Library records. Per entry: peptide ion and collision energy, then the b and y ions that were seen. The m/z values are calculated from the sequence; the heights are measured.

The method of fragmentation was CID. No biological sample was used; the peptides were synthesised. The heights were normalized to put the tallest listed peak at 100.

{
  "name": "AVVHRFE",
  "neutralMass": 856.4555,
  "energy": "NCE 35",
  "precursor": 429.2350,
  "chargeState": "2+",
  "masses": [344.182, 588.289, 687.357, 295.129, 171.113, 451.230, 393.716, 355.708, 407.240, 270.181, 563.341, 282.174],
  "heights": [100, 36, 31, 22, 14, 14, 10, 9, 7, 4, 4, 1],
  "label": ["y5++", "y4+", "y5+", "y2+", "b2+", "y3+", "y6++", "b6++", "b4+", "b3+", "b5+", "b5++"]
}

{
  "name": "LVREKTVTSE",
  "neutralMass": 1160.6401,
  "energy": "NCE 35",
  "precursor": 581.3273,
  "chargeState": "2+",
  "masses": [826.515, 507.801, 464.285, 626.398, 235.092, 927.562, 336.140, 727.446, 413.761, 369.261, 475.251, 524.785, 949.495, 498.303, 793.394, 435.209, 397.201, 536.256, 664.351, 213.160, 364.227, 1014.594, 313.703],
  "heights": [100, 40, 39, 39, 22, 19, 18, 17, 15, 11, 9, 9, 9, 8, 8, 7, 6, 6, 6, 4, 3, 2, 1],
  "label": ["b7+", "b9++", "b8++", "b5+", "y2+", "b8+", "y3+", "b6+", "b7++", "b3+", "y8++", "y9++", "y8+", "b4+", "y7+", "y4+", "y7++", "y5+", "y6+", "b2+", "b6++", "b9+", "b5++"]
}

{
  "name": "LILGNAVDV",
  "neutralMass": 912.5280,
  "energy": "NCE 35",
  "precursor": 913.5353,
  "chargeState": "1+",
  "masses": [796.456, 687.367, 681.429, 582.361, 574.283, 511.324, 397.281, 517.262, 800.451, 340.259],
  "heights": [100, 47, 34, 22, 11, 8, 2, 2, 2, 1],
  "label": ["b8+", "y7+", "b7+", "b6+", "y6+", "b5+", "b4+", "y5+", "y8+", "b3+"]
}

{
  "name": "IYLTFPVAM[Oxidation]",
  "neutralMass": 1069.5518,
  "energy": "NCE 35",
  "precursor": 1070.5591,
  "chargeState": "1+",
  "masses": [580.280, 681.328, 433.212, 905.513, 794.412, 638.355, 491.286, 834.476, 957.475],
  "heights": [100, 27, 25, 22, 10, 3, 2, 2, 1],
  "label": ["y5+", "y6+", "y4+", "b8+", "y7+", "b5+", "b4+", "b7+", "y8+"]
}

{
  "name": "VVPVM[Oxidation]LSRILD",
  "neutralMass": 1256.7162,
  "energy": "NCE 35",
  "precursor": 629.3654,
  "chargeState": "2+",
  "masses": [530.297, 562.847, 506.305, 1011.602, 898.518, 449.763, 1059.587, 542.301, 247.129, 516.314, 579.831, 603.346, 863.466, 199.144, 360.213, 716.430, 742.417],
  "heights": [100, 37, 20, 17, 9, 8, 8, 4, 3, 3, 3, 3, 3, 2, 2, 2, 2],
  "label": ["y9++", "b10++", "b9++", "b9+", "b8+", "b8++", "y9+", "b5+", "y2+", "y4+", "y10++", "y5+", "y7+", "b2+", "y3+", "y6+", "b7+"]
}

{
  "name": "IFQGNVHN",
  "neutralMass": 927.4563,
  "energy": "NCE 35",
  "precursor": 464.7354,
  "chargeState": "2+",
  "masses": [668.311, 540.253, 261.160, 408.193, 389.218, 334.659, 446.240, 483.231, 815.379, 270.120, 369.188, 659.351, 796.410, 398.709, 560.283, 270.630],
  "heights": [100, 72, 58, 38, 30, 27, 18, 11, 10, 8, 7, 4, 4, 3, 2, 1],
  "label": ["y6+", "y5+", "b2+", "y7++", "b3+", "y6++", "b4+", "y4+", "y7+", "y2+", "y3+", "b6+", "b7+", "b7++", "b5+", "y5++"]
}

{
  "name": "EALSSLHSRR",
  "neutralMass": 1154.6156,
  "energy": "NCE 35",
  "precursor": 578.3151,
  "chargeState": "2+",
  "masses": [478.275, 513.794, 555.311, 981.511, 175.119, 413.209, 738.378, 955.543, 201.087, 378.217, 401.203, 421.733, 491.259, 755.427, 825.410, 314.171, 488.235, 1026.580],
  "heights": [100, 65, 19, 16, 10, 10, 10, 10, 6, 6, 6, 6, 6, 6, 6, 3, 3, 3],
  "label": ["y8++", "y9++", "y4+", "b9+", "y1+", "b8++", "b7+", "y8+", "b2+", "y6++", "b4+", "y7++", "b9++", "y6+", "b8+", "b3+", "b5+", "y9+"]
}

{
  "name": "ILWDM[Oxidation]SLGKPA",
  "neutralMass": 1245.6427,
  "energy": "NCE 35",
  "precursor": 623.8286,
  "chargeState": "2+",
  "masses": [1060.550, 510.745, 187.108, 1020.482, 875.433, 932.455, 372.224, 834.403, 579.305, 315.203, 227.175, 528.282, 762.349, 567.287, 719.376, 485.308, 530.778, 572.340, 413.255, 243.158],
  "heights": [100, 34, 30, 28, 23, 19, 16, 16, 15, 9, 8, 8, 7, 6, 6, 5, 5, 4, 3, 1],
  "label": ["b9+", "y9++", "y2+", "y9+", "b7+", "b8+", "y4+", "y8+", "b10++", "y3+", "b2+", "b4+", "b6+", "y10++", "y7+", "y5+", "b9++", "y6+", "b3+", "y5++"]
}

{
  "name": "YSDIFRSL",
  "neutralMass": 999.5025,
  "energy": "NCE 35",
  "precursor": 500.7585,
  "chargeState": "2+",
  "masses": [522.303, 750.414, 479.214, 251.103, 366.130, 635.388, 375.235, 435.211, 837.446, 782.383, 869.415, 219.134, 626.282, 391.695],
  "heights": [100, 85, 33, 31, 27, 25, 21, 19, 17, 13, 8, 7, 6, 2],
  "label": ["y4+", "y6+", "b4+", "b2+", "b3+", "y5+", "y3+", "b7++", "y7+", "b6+", "b7+", "y2+", "b5+", "b6++"]
}

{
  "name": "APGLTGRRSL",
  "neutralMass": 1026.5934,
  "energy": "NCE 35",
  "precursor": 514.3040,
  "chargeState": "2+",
  "masses": [497.272, 448.757, 405.241, 440.250, 430.259, 478.785, 375.235, 226.119, 339.203],
  "heights": [100, 73, 55, 36, 27, 27, 18, 9, 9],
  "label": ["b6+", "b9++", "b8++", "b5+", "y8++", "y9++", "y3+", "b3+", "b4+"]
}

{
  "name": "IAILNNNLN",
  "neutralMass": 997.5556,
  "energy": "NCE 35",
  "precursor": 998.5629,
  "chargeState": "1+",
  "masses": [866.509, 701.358, 814.442, 753.425, 639.382, 588.274, 885.479, 525.340],
  "heights": [100, 35, 31, 27, 17, 11, 4, 2],
  "label": ["b8+", "y6+", "y7+", "b7+", "b6+", "y5+", "y8+", "b5+"]
}

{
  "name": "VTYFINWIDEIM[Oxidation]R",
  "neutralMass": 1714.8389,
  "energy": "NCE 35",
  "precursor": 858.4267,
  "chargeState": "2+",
  "masses": [1092.514, 679.308, 792.392, 978.471, 758.369, 1205.598, 564.281, 924.461, 1037.546, 1352.667, 624.339, 435.238, 738.382, 511.255, 1152.572, 322.154, 1281.615, 1541.734, 1394.699, 808.893, 676.837, 1515.730, 546.761, 364.187, 603.303],
  "heights": [100, 71, 59, 52, 35, 35, 19, 18, 18, 18, 15, 13, 13, 11, 11, 8, 8, 7, 6, 5, 4, 4, 3, 2, 1],
  "label": ["y8+", "y5+", "y6+", "y7+", "y11++", "y9+", "y4+", "b7+", "b8+", "y10+", "b5+", "y3+", "b6+", "b4+", "b9+", "y2+", "b10+", "b12+", "b11+", "y12++", "y10++", "y11+", "y8++", "b3+", "y9++"]
}